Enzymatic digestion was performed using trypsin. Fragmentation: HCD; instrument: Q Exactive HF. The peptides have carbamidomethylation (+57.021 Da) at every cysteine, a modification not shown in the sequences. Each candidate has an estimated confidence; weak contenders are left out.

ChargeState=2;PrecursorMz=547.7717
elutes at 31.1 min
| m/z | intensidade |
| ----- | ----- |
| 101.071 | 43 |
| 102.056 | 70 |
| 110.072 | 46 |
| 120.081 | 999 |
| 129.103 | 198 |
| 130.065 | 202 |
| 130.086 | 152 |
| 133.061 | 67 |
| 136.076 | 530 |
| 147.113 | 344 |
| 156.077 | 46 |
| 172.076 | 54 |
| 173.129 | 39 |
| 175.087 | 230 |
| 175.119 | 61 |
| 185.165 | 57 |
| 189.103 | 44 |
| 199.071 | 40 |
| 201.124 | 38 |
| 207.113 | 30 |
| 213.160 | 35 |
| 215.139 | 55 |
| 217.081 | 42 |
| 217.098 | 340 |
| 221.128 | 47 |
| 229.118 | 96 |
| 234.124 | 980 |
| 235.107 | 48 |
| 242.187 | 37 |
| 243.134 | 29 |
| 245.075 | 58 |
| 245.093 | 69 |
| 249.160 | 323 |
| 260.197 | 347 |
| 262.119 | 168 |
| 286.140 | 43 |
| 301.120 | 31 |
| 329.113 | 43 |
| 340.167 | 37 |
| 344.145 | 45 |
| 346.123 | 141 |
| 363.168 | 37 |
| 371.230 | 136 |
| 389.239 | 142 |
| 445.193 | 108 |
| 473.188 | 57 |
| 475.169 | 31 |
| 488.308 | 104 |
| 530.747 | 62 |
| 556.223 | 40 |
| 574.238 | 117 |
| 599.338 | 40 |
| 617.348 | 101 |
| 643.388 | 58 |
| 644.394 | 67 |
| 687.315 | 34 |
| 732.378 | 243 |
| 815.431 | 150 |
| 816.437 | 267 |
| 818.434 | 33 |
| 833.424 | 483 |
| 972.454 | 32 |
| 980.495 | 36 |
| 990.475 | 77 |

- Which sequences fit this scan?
  NFTDEVEIK (99%)

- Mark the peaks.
  102.06 is imm(E) | 120.08 is imm(F) | 129.10 is y(1)-H2O | 130.09 is y(1)-NH3 | 147.11 is y(1) | 199.07 is internal TD-H2O | 201.12 is internal EV-CO | 215.14 is internal EI-CO | 217.08 is internal TD | 229.12 is internal EV | 234.12 is a(2) | 242.19 is y(2)-H2O | 243.13 is internal EI | 245.08 is internal DE | 245.09 is b(2)-NH3 | 260.20 is y(2) | 262.12 is b(2) | 344.15 is internal DEV | 346.12 is internal TDE | 363.17 is b(3) | 371.23 is y(3)-H2O | 389.24 is y(3) | 445.19 is internal TDEV | 473.19 is internal DEVE | 488.31 is y(4) | 599.34 is y(5)-H2O | 617.35 is y(5) | 732.38 is y(6) | 833.42 is y(7) | 980.50 is y(8)